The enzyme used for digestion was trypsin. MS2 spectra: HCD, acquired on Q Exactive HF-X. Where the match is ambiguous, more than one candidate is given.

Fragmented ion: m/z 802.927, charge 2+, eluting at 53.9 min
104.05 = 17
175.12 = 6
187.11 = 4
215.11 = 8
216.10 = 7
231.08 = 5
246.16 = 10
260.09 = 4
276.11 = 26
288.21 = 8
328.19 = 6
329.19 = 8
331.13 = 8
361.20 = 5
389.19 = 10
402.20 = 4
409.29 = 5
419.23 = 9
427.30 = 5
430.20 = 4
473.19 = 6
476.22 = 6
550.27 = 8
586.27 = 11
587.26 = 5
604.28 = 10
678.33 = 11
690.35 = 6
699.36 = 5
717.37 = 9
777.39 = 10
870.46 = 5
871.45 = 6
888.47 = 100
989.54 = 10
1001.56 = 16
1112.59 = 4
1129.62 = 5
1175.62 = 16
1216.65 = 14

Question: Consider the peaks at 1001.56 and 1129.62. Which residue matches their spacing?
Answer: The spacing comes out at 128.06. That corresponds to glutamine (Q), residue mass 128.06.

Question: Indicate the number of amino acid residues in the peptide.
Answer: The peptide is 16 residues long.

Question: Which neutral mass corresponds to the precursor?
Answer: Mass (neutral) 1603.839 Da, computed as (m/z − 1.00728) × 2.

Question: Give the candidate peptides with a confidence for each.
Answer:
  SGMLSQIPLGAMGNTK (prob. 0.90)

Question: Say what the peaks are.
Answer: immonium M = 104.05 | internal-SQ = 216.10 | b3+ = 276.11 | internal-LSQ = 329.19 | a4+ = 361.20 | b4+ = 389.19 | y4-NH3+ = 402.20 | y4+ = 419.23 | b5+ = 476.22 | y5+ = 550.27 | b6-H2O+ = 586.27 | b6-NH3+ = 587.26 | b6+ = 604.28 | y7+ = 678.33 | b7-H2O+ = 699.36 | b7+ = 717.37 | y9-H2O+ = 870.46 | y9-NH3+ = 871.45 | y9+ = 888.47 | y10+ = 1001.56 | y11-NH3+ = 1112.59 | y11+ = 1129.62 | y12+ = 1216.65
Further peaks fit a co-eluting peptide: GSDAVWVLSGSEIER (2+, m/z 802.91): y1+ = 175.12 | b3+ = 260.09 | b4+ = 331.13 | b5+ = 430.20 | y6+ = 690.35 | y7+ = 777.39 | y9+ = 989.54 | y10+ = 1175.62